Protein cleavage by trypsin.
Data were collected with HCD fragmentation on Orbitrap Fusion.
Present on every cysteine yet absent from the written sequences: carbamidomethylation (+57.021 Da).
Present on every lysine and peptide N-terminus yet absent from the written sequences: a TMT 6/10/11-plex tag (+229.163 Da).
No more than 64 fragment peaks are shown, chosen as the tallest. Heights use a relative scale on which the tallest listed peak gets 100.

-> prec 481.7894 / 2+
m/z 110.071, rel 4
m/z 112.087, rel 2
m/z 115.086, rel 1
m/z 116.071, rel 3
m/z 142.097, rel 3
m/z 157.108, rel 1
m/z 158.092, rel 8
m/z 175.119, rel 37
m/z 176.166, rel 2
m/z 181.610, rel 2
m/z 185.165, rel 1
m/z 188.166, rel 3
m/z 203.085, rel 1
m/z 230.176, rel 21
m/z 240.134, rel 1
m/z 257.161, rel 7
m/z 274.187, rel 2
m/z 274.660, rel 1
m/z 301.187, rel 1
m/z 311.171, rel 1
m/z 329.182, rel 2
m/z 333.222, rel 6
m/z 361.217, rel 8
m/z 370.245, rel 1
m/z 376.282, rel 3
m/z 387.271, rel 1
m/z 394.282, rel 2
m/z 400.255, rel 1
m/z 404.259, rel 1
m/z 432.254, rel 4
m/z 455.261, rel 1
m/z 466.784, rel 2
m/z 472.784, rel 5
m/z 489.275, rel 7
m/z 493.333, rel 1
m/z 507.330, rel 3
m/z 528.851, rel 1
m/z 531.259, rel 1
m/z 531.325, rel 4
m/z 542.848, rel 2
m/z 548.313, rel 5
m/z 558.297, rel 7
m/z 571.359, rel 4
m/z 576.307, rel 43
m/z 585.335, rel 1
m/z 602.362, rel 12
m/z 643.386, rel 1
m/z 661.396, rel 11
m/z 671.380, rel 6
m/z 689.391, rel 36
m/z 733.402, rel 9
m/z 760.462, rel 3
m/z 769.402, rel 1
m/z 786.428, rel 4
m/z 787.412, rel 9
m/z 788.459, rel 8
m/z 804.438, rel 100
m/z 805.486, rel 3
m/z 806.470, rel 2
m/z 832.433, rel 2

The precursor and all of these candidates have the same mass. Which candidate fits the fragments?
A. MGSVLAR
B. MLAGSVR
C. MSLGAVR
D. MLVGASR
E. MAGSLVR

Option E: MAGSLVR. b and y ions with a match: 4 for A, 7 for B, 6 for C, 5 for D and 11 for E.

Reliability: 98%
Ion assignments:
- R-NH3 immonium, 112.09
- y1-H2O, 157.11
- y1-NH3, 158.09
- y1, 175.12
- y2-NH3, 257.16
- y2, 274.19
- AGSL internal, 329.18
- a1, 333.22
- b1, 361.22
- y3-NH3, 370.25
- y3, 387.27
- a2, 404.26
- b2, 432.25
- precursor-H2O++, 472.78
- b3, 489.28
- y5, 531.33
- a4, 548.31
- b4-H2O, 558.30
- b4, 576.31
- y6-NH3, 585.34
- y6, 602.36
- a5, 661.40
- b5-H2O, 671.38
- b5, 689.39
- a6, 760.46
- b6, 788.46